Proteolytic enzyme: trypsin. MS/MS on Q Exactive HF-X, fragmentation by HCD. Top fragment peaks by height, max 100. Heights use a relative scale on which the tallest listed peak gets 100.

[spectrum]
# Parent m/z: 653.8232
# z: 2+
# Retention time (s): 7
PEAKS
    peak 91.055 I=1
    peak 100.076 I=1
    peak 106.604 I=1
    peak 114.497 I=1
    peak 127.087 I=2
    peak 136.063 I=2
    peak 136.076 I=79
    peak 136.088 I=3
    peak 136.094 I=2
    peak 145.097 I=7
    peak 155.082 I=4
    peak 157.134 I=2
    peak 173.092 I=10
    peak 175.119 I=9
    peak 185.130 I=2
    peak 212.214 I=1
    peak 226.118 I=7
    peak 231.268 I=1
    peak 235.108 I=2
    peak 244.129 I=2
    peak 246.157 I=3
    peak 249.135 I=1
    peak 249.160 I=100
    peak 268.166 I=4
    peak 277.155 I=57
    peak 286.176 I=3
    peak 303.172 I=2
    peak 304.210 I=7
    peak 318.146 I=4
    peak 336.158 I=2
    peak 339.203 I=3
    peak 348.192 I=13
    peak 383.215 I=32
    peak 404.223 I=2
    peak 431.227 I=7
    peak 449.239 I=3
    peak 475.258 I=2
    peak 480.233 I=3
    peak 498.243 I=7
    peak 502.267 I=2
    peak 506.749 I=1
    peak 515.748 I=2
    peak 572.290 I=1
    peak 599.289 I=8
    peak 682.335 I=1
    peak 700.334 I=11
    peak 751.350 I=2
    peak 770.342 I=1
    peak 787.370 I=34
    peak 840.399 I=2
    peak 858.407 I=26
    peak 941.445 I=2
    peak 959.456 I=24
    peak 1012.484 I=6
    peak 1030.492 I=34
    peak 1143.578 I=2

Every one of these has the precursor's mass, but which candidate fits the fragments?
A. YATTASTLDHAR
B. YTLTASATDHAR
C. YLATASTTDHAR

C, YLATASTTDHAR.

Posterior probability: 99%
Interpreted peaks: 249.160: a2; 136.076: imm(Y); 277.155: b2; 1030.492: y10; 787.370: y7; 383.215: y3; 858.407: y8; 959.456: y9; 348.192: b3; 700.334: y6; 173.092: int AT; 175.119: y1; 599.289: y5; 226.118: int ATA-H2O; 145.097: int AT-CO; 431.227: b4-H2O; 498.243: y4; 1012.484: y10-H2O; 268.166: int LAT-H2O; 155.082: int AT-H2O; 480.233: y9^2; 286.176: int LAT; 449.239: b4; 246.157: y2; 185.130: int LA; 244.129: int ATA; 941.445: y9-H2O; 1143.578: y11; 502.267: b5-H2O; 157.134: int LA-CO; 515.748: y10^2; 840.399: y8-H2O; 770.342: y7-NH3; 506.749: y10-H2O^2; 572.290: y11^2